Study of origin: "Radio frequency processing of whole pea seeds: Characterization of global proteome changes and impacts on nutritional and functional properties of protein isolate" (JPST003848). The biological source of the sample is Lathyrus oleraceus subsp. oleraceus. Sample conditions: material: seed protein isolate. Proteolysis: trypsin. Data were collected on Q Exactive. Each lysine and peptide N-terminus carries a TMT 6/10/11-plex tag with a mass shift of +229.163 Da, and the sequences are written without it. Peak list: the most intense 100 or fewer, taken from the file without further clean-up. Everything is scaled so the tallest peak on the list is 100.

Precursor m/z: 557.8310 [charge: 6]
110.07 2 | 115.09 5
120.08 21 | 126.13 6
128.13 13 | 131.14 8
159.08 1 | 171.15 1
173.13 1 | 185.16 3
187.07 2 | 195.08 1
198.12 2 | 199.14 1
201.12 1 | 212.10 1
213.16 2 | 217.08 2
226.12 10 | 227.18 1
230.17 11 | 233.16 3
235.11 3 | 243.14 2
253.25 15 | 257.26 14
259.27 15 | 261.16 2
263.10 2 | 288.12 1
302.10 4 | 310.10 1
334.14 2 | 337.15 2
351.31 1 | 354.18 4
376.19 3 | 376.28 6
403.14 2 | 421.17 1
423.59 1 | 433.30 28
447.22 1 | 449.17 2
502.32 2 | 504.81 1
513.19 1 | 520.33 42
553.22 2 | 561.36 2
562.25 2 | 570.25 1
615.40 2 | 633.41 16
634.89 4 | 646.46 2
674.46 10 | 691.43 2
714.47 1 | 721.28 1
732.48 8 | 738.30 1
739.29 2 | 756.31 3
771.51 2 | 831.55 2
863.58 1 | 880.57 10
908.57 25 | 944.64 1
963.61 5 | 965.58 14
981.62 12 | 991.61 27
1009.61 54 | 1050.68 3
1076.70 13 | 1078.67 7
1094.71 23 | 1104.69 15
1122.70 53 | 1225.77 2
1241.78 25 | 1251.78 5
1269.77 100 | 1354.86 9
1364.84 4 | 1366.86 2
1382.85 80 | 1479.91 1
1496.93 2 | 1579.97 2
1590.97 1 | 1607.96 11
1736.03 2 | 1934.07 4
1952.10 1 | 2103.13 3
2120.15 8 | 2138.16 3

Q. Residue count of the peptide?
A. 24 residues long.

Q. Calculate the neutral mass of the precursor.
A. It comes to 3340.942 Da, via (m/z − 1.00728) × 6.

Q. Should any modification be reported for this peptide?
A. No, none.

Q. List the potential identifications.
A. SKPHTIFLPQQTDADFILVVLSGK
Assignment confidence: near certain
Other contenders: nothing close

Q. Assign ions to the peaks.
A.
ion	m/z
immonium H	110.07
immonium F	120.08
reporter	126.13
reporter	128.13
reporter	131.14
int DA-28	159.08
int VV-28	171.15
int LS-28	173.13
int LV-28	185.16
int DA	187.07
int PQ-28	198.12
int VV	199.14
int LS	201.12
int LV	213.16
int TD	217.08
int PQ	226.12
int IL	227.18
whole tag	230.17
int IF-28	233.16
int DF-28	235.11
int IF	261.16
int DF	263.10
int TDA	288.12
int DAD	302.10
int ADF	334.14
int PQQ	354.18
int DFI	376.19
y1	376.28
int TDAD	403.14
y2	433.30
int ADFI	447.22
int DADF	449.17
y3-18	502.32
y3	520.33
int PQQTD	570.25
y4-18	615.40
y4	633.41
a2	646.46
b2	674.46
y5-18	714.47
y5	732.48
b3	771.51
y6	831.55
a4	880.57
b4	908.57
y7	944.64
b5-18	991.61
b5	1009.61
a6	1094.71
b6-18	1104.69
b6	1122.70
a7	1241.78
b7	1269.77
a8	1354.86
b8-18	1364.84
b8	1382.85
b9	1479.91
a10	1579.97
b10	1607.96
b11	1736.03
b13	1952.10
b15-18	2120.15
b15	2138.16

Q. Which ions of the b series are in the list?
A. b2, b3, b4, b5, b6, b7, b8, b9, b10, b11, b13 and b15.

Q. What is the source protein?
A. Cupin type-1 domain-containing protein (KIW84_050650, A0A9D5AEW2, Pisum sativum), residues 80 to 103; number of other genes with the same peptide: 3.

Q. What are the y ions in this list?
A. y1, y2, y3, y4, y5, y6 and y7.